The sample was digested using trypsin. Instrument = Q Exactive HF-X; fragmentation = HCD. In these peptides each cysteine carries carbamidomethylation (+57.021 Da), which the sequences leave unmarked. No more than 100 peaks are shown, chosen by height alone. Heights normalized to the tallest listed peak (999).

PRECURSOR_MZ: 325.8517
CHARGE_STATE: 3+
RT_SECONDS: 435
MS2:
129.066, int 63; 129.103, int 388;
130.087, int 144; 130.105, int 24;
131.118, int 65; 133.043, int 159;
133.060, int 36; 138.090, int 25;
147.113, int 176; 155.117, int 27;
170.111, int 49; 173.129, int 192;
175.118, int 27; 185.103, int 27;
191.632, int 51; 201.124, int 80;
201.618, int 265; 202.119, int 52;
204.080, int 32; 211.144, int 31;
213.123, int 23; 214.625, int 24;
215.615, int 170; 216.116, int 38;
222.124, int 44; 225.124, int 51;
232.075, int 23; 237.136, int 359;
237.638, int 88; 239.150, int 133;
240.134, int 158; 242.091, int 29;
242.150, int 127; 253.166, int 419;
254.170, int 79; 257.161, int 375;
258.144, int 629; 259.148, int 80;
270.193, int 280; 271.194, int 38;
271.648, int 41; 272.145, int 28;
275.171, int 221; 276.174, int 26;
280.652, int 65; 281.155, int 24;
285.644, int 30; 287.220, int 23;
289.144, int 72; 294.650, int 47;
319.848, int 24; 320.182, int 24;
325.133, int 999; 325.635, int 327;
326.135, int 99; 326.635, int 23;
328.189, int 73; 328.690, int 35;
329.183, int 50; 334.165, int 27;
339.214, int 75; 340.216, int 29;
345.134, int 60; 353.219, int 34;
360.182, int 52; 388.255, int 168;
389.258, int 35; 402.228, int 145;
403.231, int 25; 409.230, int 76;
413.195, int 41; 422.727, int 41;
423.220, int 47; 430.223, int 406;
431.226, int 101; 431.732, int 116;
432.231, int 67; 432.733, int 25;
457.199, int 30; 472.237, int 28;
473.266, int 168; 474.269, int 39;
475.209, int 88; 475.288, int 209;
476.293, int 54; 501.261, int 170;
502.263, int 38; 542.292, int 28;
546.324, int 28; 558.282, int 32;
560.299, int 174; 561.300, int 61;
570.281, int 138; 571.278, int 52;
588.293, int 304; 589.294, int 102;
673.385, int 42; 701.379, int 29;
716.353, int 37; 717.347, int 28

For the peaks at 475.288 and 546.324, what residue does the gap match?
The gap is 71.036, which matches alanine (A), residue mass 71.037.

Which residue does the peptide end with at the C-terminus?
Lysine, symbol K.

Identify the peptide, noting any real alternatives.
LRCASIQK
Posterior probability: 99%

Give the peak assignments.
- 129.10: y1-H2O
- 130.09: y1-NH3
- 130.11: y1-H2O+i
- 133.04: imm(C(cam))
- 138.09: y2^2
- 147.11: y1
- 173.13: int(SI-CO)
- 201.12: int(SI)
- 204.08: int(CA-CO)
- 215.62: b3^2
- 216.12: b3^2+i
- 232.08: int(CA)
- 242.15: int(IQ)
- 253.17: b2-NH3
- 254.17: b2-NH3+i
- 257.16: y2-H2O
- 258.14: y2-NH3
- 259.15: y2-NH3+i
- 270.19: b2
- 271.19: b2+i
- 275.17: y2
- 276.17: y2+i
- 285.64: b5-H2O^2
- 294.65: b5^2
- 319.85: precursor-H2O^3
- 320.18: precursor-H2O^3+i
- 329.18: int(SIQ)
- 388.26: y3
- 389.26: y3+i
- 402.23: a3
- 403.23: a3+i
- 413.20: b3-NH3
- 422.73: y7-H2O^2
- 423.22: y7-NH3^2
- 430.22: b3
- 431.23: b3+i
- 431.73: y7^2
- 432.23: y7^2+i
- 432.73: y7^2+2i
- 473.27: a4
- 474.27: a4+i
- 475.21: int(RCAS)
- 475.29: y4
- 476.29: y4+i
- 501.26: b4
- 502.26: b4+i
- 546.32: y5
- 560.30: a5
- 561.30: a5+i
- 570.28: b5-H2O
- 588.29: b5
- 589.29: b5+i
- 673.39: a6
- 701.38: b6